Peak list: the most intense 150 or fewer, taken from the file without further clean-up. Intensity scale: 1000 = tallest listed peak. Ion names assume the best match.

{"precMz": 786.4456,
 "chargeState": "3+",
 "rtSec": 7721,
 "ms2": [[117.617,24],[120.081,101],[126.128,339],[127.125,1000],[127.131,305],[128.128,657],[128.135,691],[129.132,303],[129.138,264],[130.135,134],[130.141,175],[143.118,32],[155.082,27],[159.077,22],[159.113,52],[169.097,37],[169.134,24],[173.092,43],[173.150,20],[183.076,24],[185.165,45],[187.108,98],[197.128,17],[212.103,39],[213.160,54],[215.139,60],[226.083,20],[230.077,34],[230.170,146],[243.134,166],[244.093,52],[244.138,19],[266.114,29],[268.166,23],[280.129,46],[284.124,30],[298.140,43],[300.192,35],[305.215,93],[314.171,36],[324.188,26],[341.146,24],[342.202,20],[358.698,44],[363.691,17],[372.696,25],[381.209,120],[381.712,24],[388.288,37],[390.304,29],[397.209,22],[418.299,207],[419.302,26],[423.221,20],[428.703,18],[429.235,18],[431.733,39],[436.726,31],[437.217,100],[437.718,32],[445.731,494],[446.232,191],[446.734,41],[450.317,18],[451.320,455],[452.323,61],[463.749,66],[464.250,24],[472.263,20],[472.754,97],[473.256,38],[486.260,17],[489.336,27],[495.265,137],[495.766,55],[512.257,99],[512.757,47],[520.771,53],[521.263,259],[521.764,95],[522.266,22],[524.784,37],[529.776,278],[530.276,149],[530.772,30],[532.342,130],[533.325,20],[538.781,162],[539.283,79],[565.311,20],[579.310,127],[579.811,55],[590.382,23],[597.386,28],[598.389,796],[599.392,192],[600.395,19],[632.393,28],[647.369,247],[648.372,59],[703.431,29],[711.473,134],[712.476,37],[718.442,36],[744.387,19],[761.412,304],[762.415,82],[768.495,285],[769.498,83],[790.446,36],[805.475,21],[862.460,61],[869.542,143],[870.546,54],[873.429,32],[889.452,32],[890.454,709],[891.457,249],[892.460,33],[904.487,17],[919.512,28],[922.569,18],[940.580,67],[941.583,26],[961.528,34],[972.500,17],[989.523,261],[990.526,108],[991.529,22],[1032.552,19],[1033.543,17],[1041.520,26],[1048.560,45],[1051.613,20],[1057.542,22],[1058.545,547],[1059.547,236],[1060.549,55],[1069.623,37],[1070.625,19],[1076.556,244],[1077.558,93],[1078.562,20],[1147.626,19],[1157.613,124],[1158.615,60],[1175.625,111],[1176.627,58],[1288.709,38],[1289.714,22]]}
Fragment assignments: 120.081 [imm(F)], 126.128 [reporter ion], 127.125 [reporter ion], 127.131 [reporter ion], 128.128 [reporter ion], 128.135 [reporter ion], 129.132 [reporter ion], 129.138 [reporter ion], 130.135 [reporter ion], 130.141 [reporter ion], 155.082 [int. AT-H2O], 159.077 [int. TG], 159.113 [int. VS-CO], 169.097 [int. VS-H2O], 173.092 [int. AT], 185.165 [int. VL-CO], 187.108 [int. VS], 213.160 [int. VL], 215.139 [int. LE-CO], 226.083 [int. NE-H2O], 230.077 [int. ND], 243.134 [int. LE], 244.093 [int. NE], 244.138 [int. LE 13C], 300.192 [int. SVL], 305.215 [intact tag], 314.171 [int. LEA], 342.202 [int. VLE], 390.304 [a1], 418.299 [b1], 419.302 [b1 13C], 429.235 [int. SVLE], 451.320 [y1], 452.323 [y1 13C], 532.342 [b2], 598.389 [y2], 599.392 [y2 13C], 600.395 [y2 13C2], 647.369 [b3], 648.372 [b3 13C], 711.473 [y3], 712.476 [y3 13C], 744.387 [b4-NH3], 761.412 [b4], 762.415 [b4 13C], 768.495 [y4], 769.498 [y4 13C], 790.446 [y12-NH3²⁺], 862.460 [a5], 869.542 [y5], 870.546 [y5 13C], 873.429 [b5-NH3], 890.454 [b5], 891.457 [b5 13C], 892.460 [b5 13C2], 904.487 [y14-H2O²⁺], 922.569 [y6-H2O], 940.580 [y6], 941.583 [y6 13C], 961.528 [a6], 972.500 [b6-NH3], 989.523 [b6], 990.526 [b6 13C], 991.529 [b6 13C2], 1048.560 [a7], 1051.613 [y7-H2O], 1058.545 [b7-H2O], 1059.547 [b7-H2O 13C], 1060.549 [b7-H2O 13C2], 1069.623 [y7], 1070.625 [y7 13C], 1076.556 [b7], 1077.558 [b7 13C], 1078.562 [b7 13C2], 1147.626 [a8], 1157.613 [b8-H2O], 1158.615 [b8-H2O 13C], 1175.625 [b8], 1176.627 [b8 13C], 1288.709 [b9], 1289.714 [b9 13C]
Sequence: [TMTpro]-LNDNEVSVLEATGIFK[TMTpro]
Certainty: firm
Alternative assignments: none
Precursor error: +0.6 ppm; Share of listed intensity explained: 74%; Bond coverage: 15 of 15; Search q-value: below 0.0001; Protein match: Slit homolog 3 protein (SLIT3, O75094); Protein positions: 539-554; Observed mass: 2356.315 Da
Further peaks fit a co-eluting peptide: [TMTpro]-LDVATDNFFQNPELYIR, 3+, precursor 787.08. Ions: 533.325 [b2], 632.393 [b3], 703.431 [b4], 919.512 [b6], 1032.552 [y8], 1033.543 [b7]

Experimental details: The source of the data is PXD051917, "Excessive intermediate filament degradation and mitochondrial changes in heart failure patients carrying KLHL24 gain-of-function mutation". Organism of origin: Homo sapiens. Digestion of the proteins employed trypsin. Acquisition details: instrument Orbitrap Exploris 480, fragmentation HCD.